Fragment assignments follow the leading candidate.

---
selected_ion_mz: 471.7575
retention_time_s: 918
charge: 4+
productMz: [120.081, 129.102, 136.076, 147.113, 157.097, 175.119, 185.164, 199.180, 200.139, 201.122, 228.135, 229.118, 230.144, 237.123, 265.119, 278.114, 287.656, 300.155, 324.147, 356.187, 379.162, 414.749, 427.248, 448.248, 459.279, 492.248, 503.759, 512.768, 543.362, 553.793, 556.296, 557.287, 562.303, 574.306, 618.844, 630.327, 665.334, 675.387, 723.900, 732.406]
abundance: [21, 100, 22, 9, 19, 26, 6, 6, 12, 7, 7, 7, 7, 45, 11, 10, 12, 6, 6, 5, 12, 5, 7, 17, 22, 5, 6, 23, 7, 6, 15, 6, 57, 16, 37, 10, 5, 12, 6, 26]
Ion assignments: 175.12 (y1 +R); 459.28 (y3 +QR); 230.14 (y3(2+)); 574.31 (y4 +N(+0.98)); 287.66 (y4(2+)); 356.19 (y5(2+) +H); 448.25 (y7(2+) +AL); 512.77 (y8(2+) +E); 562.30 (y9(2+) +V); 618.84 (y10(2+) +I); 675.39 (y11(2+) +I); 732.41 (y12(2+) +N); 157.10 (b2 +GV); 556.30 (y4-H2O); 503.76 (y8-H2O(2+)); 553.79 (y9-NH3(2+)); 723.90 (y12-NH3(2+)); 630.33 (b6-H2O); 129.10 (a2); 200.14 (int(NI-CO)); 201.12 (int(VT)); 228.14 (int(NI)); 229.12 (int(VE)); 237.12 (int(TY-CO)); 265.12 (int(TY)); 278.11 (int(YN)); 300.16 (int(VEA)); 379.16 (int(TYN)); 492.25 (int(TYNI)); 136.08 (immonium Y)
First choice: GVTYNIIVEALHN(+0.98)QRR
Probability correct: 98%
Modifications: deamidation on N13 | Monoisotopic mass: 1883.0013 Da | Precursor error: -0.2 ppm | Intensity explained: 88% | Residues whose order the peaks leave open: G1-V2, T3-Y4, A10-L11, Q14-R15

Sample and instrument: Conditions of this sample: strain: H9c2. Cleavage enzyme: trypsin. For these spectra the fragmentation method was HCD.